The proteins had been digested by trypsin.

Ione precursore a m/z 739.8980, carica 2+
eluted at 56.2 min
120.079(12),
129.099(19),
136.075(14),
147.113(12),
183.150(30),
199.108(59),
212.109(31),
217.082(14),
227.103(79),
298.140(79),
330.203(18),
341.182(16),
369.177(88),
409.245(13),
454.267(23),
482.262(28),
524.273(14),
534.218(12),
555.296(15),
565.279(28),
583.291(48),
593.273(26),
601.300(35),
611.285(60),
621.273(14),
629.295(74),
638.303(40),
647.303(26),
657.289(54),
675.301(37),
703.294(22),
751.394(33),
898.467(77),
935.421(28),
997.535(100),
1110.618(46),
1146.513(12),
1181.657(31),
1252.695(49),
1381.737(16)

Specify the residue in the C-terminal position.
The residue is lysine (K).

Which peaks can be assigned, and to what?
147.113 [y1] | 409.245 [y3] | 524.273 [y4] | 751.394 [y6] | 898.467 [y7] | 997.535 [y8] | 1110.618 [y9] | 1181.657 [y10] | 1252.695 [y11] | 1381.737 [y12] | 227.103 [b2] | 298.140 [b3] | 369.177 [b4] | 482.262 [b5] | 199.108 [a2] | 341.182 [a4] | 454.267 [a5] | 120.079 [immonium F] | 136.075 [immonium Y]

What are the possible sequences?
PEAAIVFINDYVK (secure)

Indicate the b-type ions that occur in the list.
b2, b3, b4 and b5.

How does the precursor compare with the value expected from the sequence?
The calculated m/z equals 739.8981; accordingly, the error equals -0.2 ppm.